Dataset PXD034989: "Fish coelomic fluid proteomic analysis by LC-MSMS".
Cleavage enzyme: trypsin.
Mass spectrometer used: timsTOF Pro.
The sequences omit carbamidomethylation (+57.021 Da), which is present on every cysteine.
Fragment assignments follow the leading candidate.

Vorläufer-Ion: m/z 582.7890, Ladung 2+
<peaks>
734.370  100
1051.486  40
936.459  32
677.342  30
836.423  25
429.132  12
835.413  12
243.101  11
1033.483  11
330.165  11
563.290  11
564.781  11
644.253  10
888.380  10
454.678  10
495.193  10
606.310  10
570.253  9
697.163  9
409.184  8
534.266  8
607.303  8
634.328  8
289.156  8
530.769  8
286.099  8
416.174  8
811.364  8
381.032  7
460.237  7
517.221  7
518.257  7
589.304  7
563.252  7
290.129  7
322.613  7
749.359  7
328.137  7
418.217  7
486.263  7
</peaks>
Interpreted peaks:
606.31  y6
677.34  y7 +A
734.37  y8 +G
835.41  y9 +T
418.22  y9 2+
936.46  y10 +T
1051.49  y11 +D
330.17  b3 +IDT
1033.48  y11-H2O
Likeliest peptide: IDTTGASEATAK
ID confidence: 99%
Elemental formula: C47H81N13O21
Calculated monoisotopic mass: 1163.5670 Da
Error: -3.0 ppm
Share of listed intensity explained: 47%
Observed mass: 1163.563 Da